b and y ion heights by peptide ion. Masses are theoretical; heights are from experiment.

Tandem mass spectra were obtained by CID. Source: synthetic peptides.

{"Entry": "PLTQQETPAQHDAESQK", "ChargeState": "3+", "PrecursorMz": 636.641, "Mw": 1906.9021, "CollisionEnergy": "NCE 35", "peak_list": [[211.1441, 5, "b2"], [312.1918, 4, "b3"], [362.2034, 8, "y3"], [407.6881, 11, "y7 2+"], [440.2504, 4, "b4"], [491.2460, 2, "y4"], [507.2360, 2, "y9 2+"], [555.7623, 19, "y10 2+"], [562.2831, 9, "y5"], [568.3090, 4, "b5"], [606.2862, 30, "y11 2+"], [616.3069, 8, "b11 2+"], [670.8075, 4, "y12 2+"], [673.8204, 8, "b12 2+"], [677.3101, 14, "y6"], [697.3515, 8, "b6"], [709.3389, 2, "b13 2+"], [734.8368, 11, "y13 2+"], [773.8602, 10, "b14 2+"], [798.3992, 12, "b7"], [814.3690, 16, "y7"], [817.3763, 3, "b15 2+"], [849.3899, 100, "y15 2+"], [881.4056, 6, "b16 2+"], [905.9319, 13, "y16 2+"], [942.4276, 3, "y8"], [966.4891, 2, "b9"], [1013.4647, 2, "y9"], [1094.5476, 3, "b10"], [1110.5175, 8, "y10"], [1211.5651, 2, "y11"]]}

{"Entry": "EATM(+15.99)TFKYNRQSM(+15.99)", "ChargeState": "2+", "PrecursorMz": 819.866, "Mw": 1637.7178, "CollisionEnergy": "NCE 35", "peak_list": [[413.1942, 3, "b7 2+"], [537.2449, 3, "y4"], [629.7979, 1, "b10 2+"], [651.2879, 10, "y5"], [669.3025, 5, "y10 2+"], [693.8271, 2, "b11 2+"], [719.8263, 11, "y11 2+"], [737.3432, 8, "b12 2+"], [755.3448, 100, "y12 2+"], [814.3512, 2, "y6"], [942.4462, 8, "y7"], [988.4445, 3, "b8"], [1089.5146, 4, "y8"], [1102.4874, 2, "b9"], [1190.5623, 3, "y9"], [1258.5885, 2, "b10"]]}

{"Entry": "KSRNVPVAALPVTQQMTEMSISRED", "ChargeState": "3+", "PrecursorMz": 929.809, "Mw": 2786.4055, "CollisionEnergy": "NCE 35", "peak_list": [[310.1559, 3, "y5 2+"], [341.7034, 2, "b6 2+"], [353.6719, 2, "y6 2+"], [372.2354, 1, "b3"], [391.2376, 3, "b7 2+"], [419.1885, 4, "y3"], [426.7561, 5, "b8 2+"], [462.2747, 11, "b9 2+"], [483.7135, 6, "y8 2+"], [486.2783, 2, "b4"], [506.2205, 16, "y4"], [518.8167, 22, "b10 2+"], [534.2373, 1, "y9 2+"], [567.3431, 2, "b11 2+"], [585.3467, 7, "b5"], [599.7576, 4, "y10 2+"], [616.8773, 4, "b12 2+"], [619.3046, 11, "y5"], [667.4012, 8, "b13 2+"], [682.3995, 9, "b6"], [706.3366, 23, "y6"], [727.8162, 6, "y12 2+"], [731.4304, 12, "b14 2+"], [778.3400, 9, "y13 2+"], [781.4679, 13, "b7"], [795.4597, 26, "b15 2+"], [827.8742, 14, "y14 2+"], [837.3771, 26, "y7"], [852.5050, 11, "b8"], [860.9800, 30, "b16 2+"], [876.4006, 57, "y15 2+"], [911.5038, 100, "b17 2+"], [923.5421, 4, "b9"], [966.4197, 14, "y8"], [968.4612, 4, "y17 2+"], [976.0251, 18, "b18 2+"], [1003.9797, 5, "y18 2+"], [1036.6262, 46, "b10"], [1041.5454, 29, "b19 2+"], [1067.4674, 27, "y9"], [1085.0614, 21, "b20 2+"], [1102.0403, 5, "y20 2+"], [1133.6790, 4, "b11"], [1141.6034, 14, "b21 2+"], [1151.5745, 3, "y21 2+"], [1185.1194, 12, "b22 2+"], [1198.5078, 36, "y10"], [1208.5959, 5, "y22 2+"], [1232.7473, 9, "b12"], [1263.1699, 12, "b23 2+"], [1286.6465, 3, "y23 2+"], [1326.5664, 9, "y11"], [1327.6913, 5, "b24 2+"], [1330.1626, 9, "y24 2+"], [1333.7950, 2, "b13"], [1454.6250, 5, "y12"], [1461.8536, 3, "b14"], [1555.6727, 9, "y13"], [1589.9122, 2, "b15"], [1654.7411, 3, "y14"], [1751.7938, 15, "y15"]]}

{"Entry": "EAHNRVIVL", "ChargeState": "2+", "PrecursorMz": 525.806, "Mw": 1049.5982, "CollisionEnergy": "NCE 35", "peak_list": [[231.1703, 18, "y2"], [338.1459, 2, "b3"], [344.2544, 3, "y3"], [354.1828, 11, "b6 2+"], [410.7249, 53, "b7 2+"], [425.7665, 37, "y7 2+"], [443.3228, 7, "y4"], [452.1888, 3, "b4"], [460.2591, 100, "b8 2+"], [461.2851, 43, "y8 2+"], [599.4239, 2, "y5"], [608.2899, 6, "b5"], [707.3583, 7, "b6"], [713.4669, 6, "y6"], [820.4424, 24, "b7"], [919.5108, 4, "b8"]]}

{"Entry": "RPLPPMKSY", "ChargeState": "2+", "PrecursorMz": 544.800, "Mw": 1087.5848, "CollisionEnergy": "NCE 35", "peak_list": [[182.0812, 7, "y1"], [232.6526, 3, "b4 2+"], [254.1611, 10, "b2"], [269.1132, 22, "y2"], [281.1790, 2, "b5 2+"], [367.2452, 36, "b3"], [397.2082, 12, "y3"], [410.7467, 13, "b7 2+"], [454.2628, 100, "b8 2+"], [464.2980, 5, "b4"], [528.2487, 2, "y4"], [561.3508, 2, "b5"], [625.3014, 3, "y5"], [692.3912, 82, "b6"], [722.3542, 27, "y6"], [820.4862, 59, "b7"], [835.4382, 5, "y7"], [907.5182, 2, "b8"], [932.4910, 4, "y8"]]}

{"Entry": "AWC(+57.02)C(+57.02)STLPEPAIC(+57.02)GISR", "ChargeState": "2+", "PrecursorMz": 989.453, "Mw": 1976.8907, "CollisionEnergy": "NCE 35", "peak_list": [[432.2565, 2, "y4"], [578.1850, 1, "b4"], [592.2872, 9, "y5"], [657.3477, 1, "y12 2+"], [705.3712, 4, "y6"], [766.2647, 4, "b6"], [860.8944, 28, "y15 2+"], [873.4611, 20, "y8"], [879.3488, 26, "b7"], [1002.5037, 1, "y9"], [1099.5564, 100, "y10"], [1105.4441, 10, "b9"], [1212.6405, 11, "y11"], [1273.5341, 1, "b11"], [1313.6882, 2, "y12"], [1386.6180, 4, "b12"], [1400.7202, 1, "y13"], [1546.6487, 2, "b13"], [1560.7509, 2, "y14"], [1716.7543, 2, "b15"], [1803.7863, 1, "b16"]]}

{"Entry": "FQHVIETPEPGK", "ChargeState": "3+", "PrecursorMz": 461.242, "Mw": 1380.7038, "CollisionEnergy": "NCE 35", "peak_list": [[147.1128, 2, "y1"], [204.1343, 2, "y2"], [215.6185, 1, "y4 2+"], [256.6344, 1, "b4 2+"], [264.1448, 53, "y5 2+"], [276.1343, 8, "b2"], [301.1870, 39, "y3"], [313.1765, 21, "b5 2+"], [314.6687, 22, "y6 2+"], [377.6978, 21, "b6 2+"], [379.1900, 3, "y7 2+"], [413.1932, 6, "b3"], [428.2216, 40, "b7 2+"], [430.2296, 5, "y4"], [435.7320, 3, "y8 2+"], [476.7480, 4, "b8 2+"], [512.2616, 16, "b4"], [527.2824, 100, "y5"], [541.2693, 13, "b9 2+"], [553.7957, 5, "y10 2+"], [618.3064, 3, "b11 2+"], [625.3456, 18, "b5"], [628.3301, 25, "y6"], [754.3882, 15, "b6"], [757.3727, 25, "y7"], [855.4359, 16, "b7"]]}

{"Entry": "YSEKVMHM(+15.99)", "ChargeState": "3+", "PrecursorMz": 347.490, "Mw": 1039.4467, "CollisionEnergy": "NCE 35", "peak_list": [[166.0532, 6, "y1"], [251.1026, 5, "b2"], [267.1142, 3, "y4 2+"], [303.1122, 3, "y2"], [304.1579, 2, "b5 2+"], [331.1617, 4, "y5 2+"], [395.6830, 14, "y6 2+"], [434.1526, 5, "y3"], [438.2076, 5, "b7 2+"], [439.1989, 100, "y7 2+"], [533.2211, 1, "y4"]]}

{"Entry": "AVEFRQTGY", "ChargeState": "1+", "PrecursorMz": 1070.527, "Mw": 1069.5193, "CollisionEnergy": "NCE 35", "peak_list": [[468.2089, 1, "y4"], [603.3250, 17, "b5"], [624.3100, 3, "y5"], [731.3835, 4, "b6"], [771.3784, 100, "y6"], [832.4312, 2, "b7"], [889.4526, 7, "b8"], [900.4210, 2, "y7"]]}

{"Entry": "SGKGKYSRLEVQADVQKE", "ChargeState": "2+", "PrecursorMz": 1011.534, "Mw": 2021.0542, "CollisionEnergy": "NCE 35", "peak_list": [[330.1772, 1, "b4"], [404.2140, 3, "y3"], [458.2722, 2, "b5"], [503.2824, 17, "y4"], [553.8013, 1, "b10 2+"], [579.8037, 1, "y10 2+"], [603.3355, 7, "b11 2+"], [618.3093, 8, "y5"], [621.3355, 3, "b6"], [667.3647, 5, "b12 2+"], [689.3464, 10, "y6"], [701.3702, 1, "y12 2+"], [702.8834, 3, "b13 2+"], [708.3675, 3, "b7"], [760.3968, 22, "b14 2+"], [782.9019, 3, "y13 2+"], [809.9310, 35, "b15 2+"], [817.4050, 9, "y7"], [846.9494, 3, "y14 2+"], [864.4686, 14, "b8"], [873.9603, 96, "b16 2+"], [875.4601, 24, "y15 2+"], [916.4734, 16, "y8"], [938.0078, 100, "b17 2+"], [939.5076, 30, "y16 2+"], [968.0184, 2, "y17 2+"], [977.5527, 9, "b9"], [1045.5160, 4, "y9"], [1106.5953, 28, "b10"], [1158.6001, 4, "y10"], [1205.6637, 25, "b11"], [1314.7012, 2, "y11"], [1333.7223, 20, "b12"], [1401.7333, 7, "y12"], [1404.7594, 18, "b13"], [1519.7864, 51, "b14"], [1564.7965, 7, "y13"], [1618.8547, 26, "b15"], [1746.9133, 9, "b16"], [1749.9130, 2, "y15"]]}